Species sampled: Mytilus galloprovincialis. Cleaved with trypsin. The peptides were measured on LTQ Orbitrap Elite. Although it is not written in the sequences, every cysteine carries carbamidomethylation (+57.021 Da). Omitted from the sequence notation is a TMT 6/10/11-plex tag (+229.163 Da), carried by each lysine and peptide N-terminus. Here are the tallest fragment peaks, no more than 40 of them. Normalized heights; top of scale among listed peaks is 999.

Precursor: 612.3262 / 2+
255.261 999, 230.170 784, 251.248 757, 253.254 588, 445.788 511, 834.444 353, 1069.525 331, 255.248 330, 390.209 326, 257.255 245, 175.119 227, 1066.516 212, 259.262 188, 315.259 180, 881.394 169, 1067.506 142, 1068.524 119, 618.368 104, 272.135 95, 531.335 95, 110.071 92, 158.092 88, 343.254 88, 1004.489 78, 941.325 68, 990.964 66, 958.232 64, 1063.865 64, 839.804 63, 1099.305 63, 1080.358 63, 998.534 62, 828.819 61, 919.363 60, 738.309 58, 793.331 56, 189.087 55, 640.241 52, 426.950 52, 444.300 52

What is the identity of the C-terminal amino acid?
It is arginine (R).

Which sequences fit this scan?
ITSSTDTNR (98%)

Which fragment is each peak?
175.119 -> y1, 390.209 -> y3, 881.394 -> y8, 343.254 -> b1, 444.300 -> b2, 531.335 -> b3, 618.368 -> b4, 834.444 -> b6, 158.092 -> y1-NH3, 272.135 -> y2-NH3, 315.259 -> a1, 230.170 -> cleaved tag

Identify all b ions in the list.
b1, b2, b3, b4 and b6.